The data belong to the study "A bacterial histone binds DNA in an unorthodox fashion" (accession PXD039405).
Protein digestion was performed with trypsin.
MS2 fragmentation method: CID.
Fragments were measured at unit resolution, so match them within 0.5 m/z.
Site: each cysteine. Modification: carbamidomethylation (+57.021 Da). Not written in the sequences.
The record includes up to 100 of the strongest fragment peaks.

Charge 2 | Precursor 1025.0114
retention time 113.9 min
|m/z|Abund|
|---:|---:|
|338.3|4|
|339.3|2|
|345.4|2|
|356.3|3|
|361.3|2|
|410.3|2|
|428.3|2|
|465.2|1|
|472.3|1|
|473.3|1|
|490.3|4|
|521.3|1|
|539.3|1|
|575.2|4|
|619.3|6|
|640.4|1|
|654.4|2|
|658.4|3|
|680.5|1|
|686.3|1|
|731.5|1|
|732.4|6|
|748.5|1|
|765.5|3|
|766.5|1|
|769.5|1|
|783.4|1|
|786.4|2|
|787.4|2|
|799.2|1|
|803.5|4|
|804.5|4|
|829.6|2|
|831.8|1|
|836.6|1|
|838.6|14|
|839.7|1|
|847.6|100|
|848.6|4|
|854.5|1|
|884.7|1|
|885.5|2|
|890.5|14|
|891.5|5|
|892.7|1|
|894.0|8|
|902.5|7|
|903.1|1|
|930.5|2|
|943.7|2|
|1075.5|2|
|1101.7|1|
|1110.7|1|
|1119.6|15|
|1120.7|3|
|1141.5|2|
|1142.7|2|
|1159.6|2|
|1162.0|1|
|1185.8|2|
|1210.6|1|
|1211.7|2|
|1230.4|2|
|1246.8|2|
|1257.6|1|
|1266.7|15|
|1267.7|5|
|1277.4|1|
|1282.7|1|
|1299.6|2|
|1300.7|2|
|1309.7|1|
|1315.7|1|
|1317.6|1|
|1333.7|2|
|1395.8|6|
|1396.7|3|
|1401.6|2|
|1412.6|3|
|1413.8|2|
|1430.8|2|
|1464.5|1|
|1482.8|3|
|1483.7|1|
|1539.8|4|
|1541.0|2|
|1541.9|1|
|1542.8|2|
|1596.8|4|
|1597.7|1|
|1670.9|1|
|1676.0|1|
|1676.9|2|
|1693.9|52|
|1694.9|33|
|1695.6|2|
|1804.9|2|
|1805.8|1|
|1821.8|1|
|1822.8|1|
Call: QVQPGGSEFTQSALEETLK
Conf.: 99%
Precursor error: +1.0 ppm; Protein's organism: Bdellovibrio bacteriovorus; Measured neutral mass: 2048.008 Da
Peaks accounted for:
* 847.6 = y_16^2+
* 1693.9 = y_16
* 1694.9 = y_16 M+1
* 1119.6 = y_10
* 1266.7 = y_11
* 838.6 = y_16-H2O^2+
* 890.5 = y_8
* 619.3 = y_5
* 732.4 = y_6
* 1395.8 = y_12
* 1267.7 = y_11 M+1
* 891.5 = y_8 M+1
* 338.3 = b_3-H2O
* 490.3 = y_4
* 803.5 = y_7
* 1539.8 = y_14
* 1596.8 = y_15
* 356.3 = b_3
* 1482.8 = y_13
* 765.5 = b_8-H2O
* 1396.7 = y_12 M+1
* 1412.6 = b_14-H2O
* 1120.7 = y_10 M+1
* 1676.9 = y_16-NH3
* 1142.7 = b_11-NH3
* 654.4 = b_7
* 1541.0 = y_14 M+1
* 1597.7 = y_15 M+1
* 766.5 = b_8-H2O M+1
* 1483.7 = y_13 M+1